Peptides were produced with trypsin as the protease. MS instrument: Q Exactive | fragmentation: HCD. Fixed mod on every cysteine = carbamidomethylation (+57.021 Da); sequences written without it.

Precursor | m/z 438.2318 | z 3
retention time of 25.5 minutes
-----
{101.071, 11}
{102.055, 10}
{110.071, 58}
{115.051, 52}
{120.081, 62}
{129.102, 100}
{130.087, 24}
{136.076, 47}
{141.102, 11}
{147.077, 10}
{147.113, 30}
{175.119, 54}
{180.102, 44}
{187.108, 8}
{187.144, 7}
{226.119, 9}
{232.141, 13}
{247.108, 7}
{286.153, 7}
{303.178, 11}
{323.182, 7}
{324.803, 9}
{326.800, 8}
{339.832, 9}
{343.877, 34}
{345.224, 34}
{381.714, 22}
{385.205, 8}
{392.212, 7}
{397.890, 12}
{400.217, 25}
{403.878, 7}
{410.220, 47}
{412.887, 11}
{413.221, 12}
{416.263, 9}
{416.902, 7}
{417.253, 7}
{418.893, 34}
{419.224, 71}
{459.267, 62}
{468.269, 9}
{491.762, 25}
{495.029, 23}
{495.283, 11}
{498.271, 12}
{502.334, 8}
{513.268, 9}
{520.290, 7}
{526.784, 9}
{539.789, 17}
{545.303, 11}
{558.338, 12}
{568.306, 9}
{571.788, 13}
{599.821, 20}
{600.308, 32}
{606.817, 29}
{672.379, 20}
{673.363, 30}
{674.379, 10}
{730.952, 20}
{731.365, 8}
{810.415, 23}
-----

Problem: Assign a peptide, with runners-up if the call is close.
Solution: LM(ox)K(gg)HDVNLGR
Reliability: 99%

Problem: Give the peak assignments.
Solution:
110.071 immonium H
175.119 y1
232.141 y2
345.224 y3
416.902 p-CH4SO+++
459.267 y4
526.784 y8++
558.338 y5
568.306 y9-CH4SO++
600.308 y9++
673.363 y6
810.415 y7